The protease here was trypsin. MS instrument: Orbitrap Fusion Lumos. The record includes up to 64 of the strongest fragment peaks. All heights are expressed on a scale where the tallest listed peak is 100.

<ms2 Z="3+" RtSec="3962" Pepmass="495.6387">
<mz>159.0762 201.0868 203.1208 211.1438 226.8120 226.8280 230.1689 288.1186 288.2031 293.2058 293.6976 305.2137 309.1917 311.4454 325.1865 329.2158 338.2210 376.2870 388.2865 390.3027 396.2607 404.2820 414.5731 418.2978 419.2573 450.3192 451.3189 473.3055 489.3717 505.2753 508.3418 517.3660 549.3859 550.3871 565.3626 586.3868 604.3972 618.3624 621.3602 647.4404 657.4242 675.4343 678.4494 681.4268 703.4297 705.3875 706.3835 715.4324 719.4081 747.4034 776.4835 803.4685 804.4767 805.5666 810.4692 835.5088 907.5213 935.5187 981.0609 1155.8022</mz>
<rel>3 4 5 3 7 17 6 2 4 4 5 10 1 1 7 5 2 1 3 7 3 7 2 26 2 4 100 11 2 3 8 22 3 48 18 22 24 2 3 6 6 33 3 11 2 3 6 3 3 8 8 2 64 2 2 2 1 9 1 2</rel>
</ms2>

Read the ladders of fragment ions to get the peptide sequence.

The precursor ion at m/z 495.6387 carries charge 3+, so its neutral mass is 1483.894 Da.

With water plus a proton (19.018) as the starting point, the y ladder from the C-terminus reads:
y1 451.3189: +432.3011 = K(+304.21)
y2 550.3871: +99.0682 = V
y3 681.4268: +131.0397 = M
y4 810.4692: +129.0424 = E
The last y ion falls 674.43 short of MH+, which corresponds to an unassigned stretch

b series, N-terminal residue first, counted from a proton (1.007):
b1 418.2978: +417.2905 = L/I with the terminal +304.21
b2 517.3660: +99.0682 = V
b3 604.3972: +87.0312 = S
b4 675.4343: +71.0371 = A
b5 804.4767: +129.0424 = E
b6 935.5187: +131.0420 = M
Between the last b ion and the whole peptide (MH+ - H2O): 531.37 = a gap that may be K(+304.21) + V (this step gives no order)

(tmtpro)-IVSAEMVK(tmtpro), calculated mass 1483.893 Da, is the peptide that was matched. Caveat: nothing in these steps tells L from I.

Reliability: 0.99
Matched peaks:
y1 451.32
y2 550.39
y3 681.43
y4 810.47
b1 418.30
b2 517.37
b3 604.40
b4 675.43
b5 804.48
b6 935.52
b3-H2O 586.39
b4-H2O 657.42
a1 390.30
a2 489.37
a4 647.44
a5 776.48
a6 907.52
internal-SA 159.08
internal-AE 201.09
internal-SAE 288.12
whole tag 305.21